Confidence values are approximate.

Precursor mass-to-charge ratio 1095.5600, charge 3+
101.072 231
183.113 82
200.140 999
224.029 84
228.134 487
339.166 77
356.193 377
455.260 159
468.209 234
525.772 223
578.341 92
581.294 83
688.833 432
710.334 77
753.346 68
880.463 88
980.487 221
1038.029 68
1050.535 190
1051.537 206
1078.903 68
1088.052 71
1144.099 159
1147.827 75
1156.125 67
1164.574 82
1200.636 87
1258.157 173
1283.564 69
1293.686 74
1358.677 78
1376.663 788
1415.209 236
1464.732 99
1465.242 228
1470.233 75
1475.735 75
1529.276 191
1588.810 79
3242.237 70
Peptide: NIQVDEAN[Deamidated]LLTWQGLIVPDNPPYDKGAFR
Estimated probability: 0.85
Not ruled out: another sequence or form, 0.15
Mods: deamidation on N8
Chemical formula: C149H226N38O46
Calculated mass: 3283.6513 Da
Explained intensity: 75%
Species: Homo sapiens
Neutral mass: 3283.658 Da
Order taken from the database: N1-I2, D5-E6, L10-L15, P18-D19, P21-D24, K25-R29
Peak annotations:
101.072  immonium Q
200.140  a2
228.134  b2
339.166  b3-NH3
356.193  b3
455.260  b4
525.772  y9++
578.341  y5
688.833  y12++
753.346  b7-NH3
1050.535  y9
1051.537  y9 isotope
1144.099  y20++
1164.574  y10
1200.636  y21++
1258.157  y22++
1293.686  y23++
1376.663  y12
1465.242  y26++
1475.735  y13
1529.276  y27++
1588.810  y14

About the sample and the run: Sample: Homo sapiens. The sample: strain: K562; material: cytoplasmic fraction; extract: total protein; method: nanoLC-MS/MS Q Exactive Plus, data-dependent. Proteins were proteolysed with trypsin. Fragmentation: HCD.